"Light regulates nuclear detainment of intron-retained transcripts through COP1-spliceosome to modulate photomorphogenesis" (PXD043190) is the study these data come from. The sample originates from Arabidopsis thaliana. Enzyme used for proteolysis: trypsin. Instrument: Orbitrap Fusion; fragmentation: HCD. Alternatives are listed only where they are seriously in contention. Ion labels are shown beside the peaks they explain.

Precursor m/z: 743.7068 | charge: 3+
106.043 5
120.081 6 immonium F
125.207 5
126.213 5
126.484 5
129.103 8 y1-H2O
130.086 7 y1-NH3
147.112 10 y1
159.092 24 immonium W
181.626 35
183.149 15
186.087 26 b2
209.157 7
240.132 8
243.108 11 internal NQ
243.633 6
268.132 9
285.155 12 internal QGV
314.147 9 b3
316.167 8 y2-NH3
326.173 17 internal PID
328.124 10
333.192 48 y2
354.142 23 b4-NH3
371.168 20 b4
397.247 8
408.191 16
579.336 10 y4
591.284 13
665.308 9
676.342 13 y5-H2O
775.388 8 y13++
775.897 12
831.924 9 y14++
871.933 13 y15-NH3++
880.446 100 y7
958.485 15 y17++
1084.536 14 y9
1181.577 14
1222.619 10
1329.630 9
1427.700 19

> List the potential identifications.
ANQGVPIDVNHGFSVDFVWK (almost certain)

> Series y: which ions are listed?
y1, y2, y4, y7, y9, y13, y14 and y17.

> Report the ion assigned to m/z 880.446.
The ion at m/z 880.446 is y7, corresponding to the last 7 residues (SVDFVWK), charge 1+.